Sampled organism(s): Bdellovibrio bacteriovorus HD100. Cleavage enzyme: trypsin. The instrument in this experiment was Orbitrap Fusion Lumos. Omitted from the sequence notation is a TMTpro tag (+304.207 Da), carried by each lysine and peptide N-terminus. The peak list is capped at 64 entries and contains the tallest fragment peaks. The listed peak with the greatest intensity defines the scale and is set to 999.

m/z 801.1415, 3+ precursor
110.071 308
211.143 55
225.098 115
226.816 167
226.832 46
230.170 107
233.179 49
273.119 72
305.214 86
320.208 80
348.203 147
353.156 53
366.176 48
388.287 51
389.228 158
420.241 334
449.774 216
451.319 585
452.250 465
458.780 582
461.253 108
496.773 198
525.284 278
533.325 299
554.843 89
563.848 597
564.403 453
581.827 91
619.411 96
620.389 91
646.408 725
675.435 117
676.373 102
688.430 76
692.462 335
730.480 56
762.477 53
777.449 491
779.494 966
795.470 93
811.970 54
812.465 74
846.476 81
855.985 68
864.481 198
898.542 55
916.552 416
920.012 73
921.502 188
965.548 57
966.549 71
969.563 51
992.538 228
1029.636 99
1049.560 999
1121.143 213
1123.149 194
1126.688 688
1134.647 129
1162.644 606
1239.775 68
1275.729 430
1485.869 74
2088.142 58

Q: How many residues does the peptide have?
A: It contains 17 residues.

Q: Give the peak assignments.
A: y1 451.319, y2 564.403, y3 692.462, y4 779.494, y5 916.552, y5++ 458.780, y6 1029.636, y7 1126.688, y7++ 563.848, y8 1239.775, y8++ 620.389, b1 420.241, b2 533.325, b3 646.408, b4 777.449, b5 864.481, b6 921.502, b7 992.538, b8 1049.560, b9 1162.644, b10 1275.729, b12 1485.869, b13++ 811.970, y3-NH3 675.435, y5-H2O 898.542, y5-H2O++ 449.774, y7-H2O++ 554.843, b5-H2O 846.476, a9 1134.647, p-NH3+++ 795.470, int(LP) 211.143, int(HS) 225.098, int(SGAG) 273.119, int(PLH) 348.203, int(HSQ) 353.156, int(PLHSQL) 676.373, immonium H 110.071, cleaved tag 305.214, b13++ iso1 812.465

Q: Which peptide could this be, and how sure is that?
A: {"DLLMSGAGLLPLHSQLK": "confident"}

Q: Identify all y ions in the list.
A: y1, y2, y3, y4, y5, y6, y7 and y8.

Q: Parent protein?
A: Uncharacterized protein (Bd2852, Q6MJC8), residues 107 to 123.

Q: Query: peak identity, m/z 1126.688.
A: m/z 1126.688 is assigned as y7, that is, the last 7 residues (PLHSQLK), charge 1+.